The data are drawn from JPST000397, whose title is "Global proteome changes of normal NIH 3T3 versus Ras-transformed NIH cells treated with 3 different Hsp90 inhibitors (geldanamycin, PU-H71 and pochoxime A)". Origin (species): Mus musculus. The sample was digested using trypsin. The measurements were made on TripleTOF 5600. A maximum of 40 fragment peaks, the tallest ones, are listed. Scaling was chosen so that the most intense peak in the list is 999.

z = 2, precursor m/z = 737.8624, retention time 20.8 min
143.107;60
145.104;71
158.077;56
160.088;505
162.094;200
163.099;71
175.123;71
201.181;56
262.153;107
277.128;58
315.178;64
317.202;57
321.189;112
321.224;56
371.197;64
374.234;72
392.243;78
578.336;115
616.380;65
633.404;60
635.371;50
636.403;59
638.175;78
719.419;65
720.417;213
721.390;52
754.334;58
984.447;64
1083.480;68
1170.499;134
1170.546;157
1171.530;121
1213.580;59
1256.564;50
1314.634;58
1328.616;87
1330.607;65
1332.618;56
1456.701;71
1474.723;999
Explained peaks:
262.15	y2
392.24	b1
721.39	b4
754.33	y6
1083.48	y9
1213.58	b8
1474.72	precursor
Candidate sequences: {"(itraq8)-SVTEFSEESR": "good, 90%"}
Chemical formula: C55[13C]7H99N16[15N]O24
Calculated monoisotopic mass: 1473.7254 Da
Precursor mass error: -10.3 ppm
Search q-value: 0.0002
Source protein: Serine/threonine-protein kinase RIO2 (Riok2, Q9CQS5)
Position in protein: 412-421
Protein's organism: Mus musculus
Precursor neutral mass: 1473.710 Da
Order taken from the database: V2-E4, F5-E8, S9-R10